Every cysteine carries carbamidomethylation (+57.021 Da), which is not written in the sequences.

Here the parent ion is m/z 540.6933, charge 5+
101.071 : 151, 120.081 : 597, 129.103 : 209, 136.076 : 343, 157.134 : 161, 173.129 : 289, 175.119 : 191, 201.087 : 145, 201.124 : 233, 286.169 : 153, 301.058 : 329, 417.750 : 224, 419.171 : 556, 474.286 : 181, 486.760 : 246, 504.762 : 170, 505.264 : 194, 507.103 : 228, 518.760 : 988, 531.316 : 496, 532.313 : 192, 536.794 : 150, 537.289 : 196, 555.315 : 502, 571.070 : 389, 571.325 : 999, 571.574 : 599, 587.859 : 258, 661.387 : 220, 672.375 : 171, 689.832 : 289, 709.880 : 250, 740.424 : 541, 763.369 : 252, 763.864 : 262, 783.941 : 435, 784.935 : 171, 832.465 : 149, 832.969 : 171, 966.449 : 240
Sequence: M(ox)RDLRNPHPSSAFLNLIGFVSRR, 90%
PTMs: oxidation on M1; Monoisotopic mass: 2698.4238 Da; Precursor error: +2.3 ppm; Intensity explained: 53%; Cleavages seen: 9 of 22; Source protein: Biliverdin reductase A (BLVRA, P53004); Position in protein: 24-46
Peaks accounted for:
101.071 : 151 = unknown, 120.081 : 597 = immonium F, 129.103 : 209 = unknown, 136.076 : 343 = unknown, 157.134 : 161 = unknown, 173.129 : 289 = unknown, 175.119 : 191 = y1, 201.087 : 145 = b3-H2O++, 201.124 : 233 = unknown, 286.169 : 153 = unknown, 301.058 : 329 = unknown, 417.750 : 224 = y7++, 419.171 : 556 = b3, 474.286 : 181 = unknown, 486.760 : 246 = unknown, 504.762 : 170 = unknown, 505.264 : 194 = internal RNPH, 507.103 : 228 = unknown, 518.760 : 988 = b8++, 531.316 : 496 = y9++, 532.313 : 192 = unknown, 536.794 : 150 = unknown, 537.289 : 196 = p-NH3^5, 555.315 : 502 = y15+++, 571.070 : 389 = unknown, 571.325 : 999 = unknown, 571.574 : 599 = unknown, 587.859 : 258 = y10++, 661.387 : 220 = y11++, 672.375 : 171 = unknown, 689.832 : 289 = b12++, 709.880 : 250 = unknown, 740.424 : 541 = y13++, 763.369 : 252 = b13++, 763.864 : 262 = b13++ isotope, 783.941 : 435 = y14++, 784.935 : 171 = unknown, 832.465 : 149 = y15++, 832.969 : 171 = y15++ isotope, 966.449 : 240 = unknown

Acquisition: The sample is from Homo sapiens. Conditions of this sample: extract: K-GG peptide immunoprecipitation; treatment: none. Digest: trypsin. Fragment ions were generated by HCD.